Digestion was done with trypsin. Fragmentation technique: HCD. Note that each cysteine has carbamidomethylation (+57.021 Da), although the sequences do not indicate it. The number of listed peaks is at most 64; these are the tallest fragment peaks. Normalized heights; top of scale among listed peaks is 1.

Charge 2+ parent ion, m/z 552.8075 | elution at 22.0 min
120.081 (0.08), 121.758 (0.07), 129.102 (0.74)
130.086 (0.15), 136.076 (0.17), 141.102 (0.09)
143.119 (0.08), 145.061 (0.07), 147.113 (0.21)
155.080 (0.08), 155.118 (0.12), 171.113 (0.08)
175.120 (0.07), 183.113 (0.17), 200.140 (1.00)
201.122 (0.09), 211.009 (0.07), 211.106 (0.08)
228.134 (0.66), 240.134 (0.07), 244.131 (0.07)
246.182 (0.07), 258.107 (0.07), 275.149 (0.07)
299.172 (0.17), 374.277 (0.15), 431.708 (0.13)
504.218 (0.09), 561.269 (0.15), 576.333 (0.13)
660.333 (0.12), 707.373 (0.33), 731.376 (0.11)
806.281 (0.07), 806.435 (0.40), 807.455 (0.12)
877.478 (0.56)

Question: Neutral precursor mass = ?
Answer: Take the m/z, subtract 1.00728, multiply what remains by 2, and you get 1103.600 Da.

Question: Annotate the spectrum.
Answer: y1 = 147.11, y2 = 246.18, y3 = 374.28, y5 = 576.33, y6 = 707.37, y7 = 806.44, y8 = 877.48, b2 = 228.13, b3 = 299.17, y1-H2O = 129.10, y1-NH3 = 130.09, b2-NH3 = 211.11, a2 = 200.14, int AV-CO = 143.12, int AV = 171.11

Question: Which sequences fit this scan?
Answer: NLAVMSDKVK
Probability: 0.99

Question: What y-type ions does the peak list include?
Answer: y1, y2, y3, y5, y6, y7 and y8.